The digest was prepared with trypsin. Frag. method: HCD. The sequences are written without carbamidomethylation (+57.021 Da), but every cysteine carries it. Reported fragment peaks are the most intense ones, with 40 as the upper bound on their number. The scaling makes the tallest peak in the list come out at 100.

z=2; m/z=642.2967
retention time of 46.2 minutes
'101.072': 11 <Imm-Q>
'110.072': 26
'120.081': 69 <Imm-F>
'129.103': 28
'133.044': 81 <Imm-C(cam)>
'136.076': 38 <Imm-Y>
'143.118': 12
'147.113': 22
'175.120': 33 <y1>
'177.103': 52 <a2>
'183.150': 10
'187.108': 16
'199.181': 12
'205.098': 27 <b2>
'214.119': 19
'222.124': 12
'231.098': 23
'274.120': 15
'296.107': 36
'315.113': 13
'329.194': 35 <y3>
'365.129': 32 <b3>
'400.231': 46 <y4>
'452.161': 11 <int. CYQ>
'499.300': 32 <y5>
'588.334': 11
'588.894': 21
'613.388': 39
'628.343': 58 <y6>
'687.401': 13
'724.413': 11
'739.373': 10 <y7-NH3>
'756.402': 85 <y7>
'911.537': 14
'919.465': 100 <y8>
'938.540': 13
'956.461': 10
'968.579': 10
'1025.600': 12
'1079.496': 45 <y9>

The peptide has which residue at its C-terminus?
R (arginine).

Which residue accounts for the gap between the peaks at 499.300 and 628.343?
A gap of 129.043 fits glutamate (E), residue mass 129.043.

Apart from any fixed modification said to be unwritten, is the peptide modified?
Nope.

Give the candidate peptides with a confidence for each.
GFCYQEVAGPR
Confidence: 99%
Next best: none

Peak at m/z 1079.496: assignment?
It is y9 at m/z 1079.496: the last 9 residues (CYQEVAGPR), charge 1+.

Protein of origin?
Zinc finger protein 446 (ZNF446, Q9NWS9), residues 31 to 41.

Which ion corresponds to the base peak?
Ion y8 is the peak at m/z 919.465: the last 8 residues (YQEVAGPR), charge 1+.

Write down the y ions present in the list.
y1, y3, y4, y5, y6, y7, y8 and y9.